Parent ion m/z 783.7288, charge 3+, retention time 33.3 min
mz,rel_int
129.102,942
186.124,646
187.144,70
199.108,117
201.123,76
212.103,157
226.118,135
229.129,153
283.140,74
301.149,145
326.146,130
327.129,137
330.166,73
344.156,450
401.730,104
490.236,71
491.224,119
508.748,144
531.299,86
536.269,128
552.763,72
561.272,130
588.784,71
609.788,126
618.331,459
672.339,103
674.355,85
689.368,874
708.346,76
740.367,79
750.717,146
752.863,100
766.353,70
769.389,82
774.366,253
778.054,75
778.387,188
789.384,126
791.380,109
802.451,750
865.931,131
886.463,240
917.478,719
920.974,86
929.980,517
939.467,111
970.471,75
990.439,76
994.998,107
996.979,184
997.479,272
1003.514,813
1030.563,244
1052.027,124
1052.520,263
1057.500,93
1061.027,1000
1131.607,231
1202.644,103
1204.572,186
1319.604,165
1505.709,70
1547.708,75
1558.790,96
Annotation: 531.299 = y4; 618.331 = y5 +S; 689.368 = y6 +A; 802.451 = y7 +I; 401.730 = y7(2+); 917.478 = y8 +D; 1030.563 = y9 +L; 1131.607 = y10 +T; 1202.644 = y11 +A; 1558.790 = y14 +PQM; 886.463 = y16(2+) +GR; 929.980 = y17(2+) +S; 1003.514 = y18(2+) +F; 1061.027 = y19(2+) +D; 229.129 = b2 +(carb)-GK; 344.156 = b3 +D; 491.224 = b4 +F; 791.380 = b7 +SGR; 508.748 = b9(2+) +PQ; 609.788 = b11(2+) +MA; 1319.604 = b12 +T; 774.366 = b14(2+) +LD; 129.102 = y1-H2O; 672.339 = y6-NH3; 920.974 = y17-H2O(2+); 994.998 = y18-NH3(2+); 1052.027 = y19-H2O(2+); 1052.520 = y19-NH3(2+); 212.103 = b2-NH3; 326.146 = b3-H2O; 327.129 = b3-NH3; 778.054 = parent-NH3(3+); 226.118 = int PQ; 330.166 = int TLD; 778.387 = parent-NH3(3+) M+1
Hits:
  (carb)-GKDFSGRPQMATLDIASNNRK, confident
Calculated mass: 2348.1655 Da; Cleavages seen: 14 of 20; Protein match: Steroid 17-alpha-hydroxylase/17,20 lyase (CYP17A1, P05093); Order not shown by the fragments: G1-K2, G6-R7, P8-Q9, N18-K21

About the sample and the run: This sample is of Homo sapiens origin. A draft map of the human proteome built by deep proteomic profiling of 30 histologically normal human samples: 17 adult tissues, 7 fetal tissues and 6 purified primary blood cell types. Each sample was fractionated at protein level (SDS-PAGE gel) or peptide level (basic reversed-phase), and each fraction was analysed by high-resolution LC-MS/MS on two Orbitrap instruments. Recorded for this sample: clinical group: histologically normal; time: fetal; material: testis; extract: basic reversed-phase peptide fractionation; method: basic reversed-phase fractionation, LTQ Orbitrap Elite; fraction: 05. The protease used was trypsin. The technique used to fragment the peptides was HCD.